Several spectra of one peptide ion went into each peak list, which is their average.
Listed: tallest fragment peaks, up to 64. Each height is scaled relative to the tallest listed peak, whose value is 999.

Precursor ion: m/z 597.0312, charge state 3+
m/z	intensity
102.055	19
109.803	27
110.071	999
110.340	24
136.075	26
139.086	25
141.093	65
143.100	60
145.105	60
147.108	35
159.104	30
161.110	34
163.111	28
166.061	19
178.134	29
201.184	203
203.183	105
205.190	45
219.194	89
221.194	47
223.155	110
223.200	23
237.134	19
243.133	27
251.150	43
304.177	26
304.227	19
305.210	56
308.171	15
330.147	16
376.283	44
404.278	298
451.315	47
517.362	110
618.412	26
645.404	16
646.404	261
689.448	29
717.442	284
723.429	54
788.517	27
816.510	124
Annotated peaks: 102.06 E immonium; 110.07 H immonium; 223.16 int. HI-CO; 237.13 int. VH; 243.13 int. LE; 251.15 int. HI; 305.21 tag ion; 308.17 int. AVH; 376.28 a1; 404.28 b1; 451.32 y1; 517.36 b2; 618.41 a3; 646.40 b3; 689.45 a4; 717.44 b4; 723.43 y4; 788.52 a5; 816.51 b5
Rank 1: [+304.2054]-VLEAVHIASNK[+304.2054]
Reliability: near certain
Modifications: an iTRAQ 8-plex tag on the N-terminus and an iTRAQ 8-plex tag on K11; Share of listed intensity explained: 71%; Bonds covered: 7 of 10

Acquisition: Organism(s): Arabidopsis thaliana. Frag. method: HCD.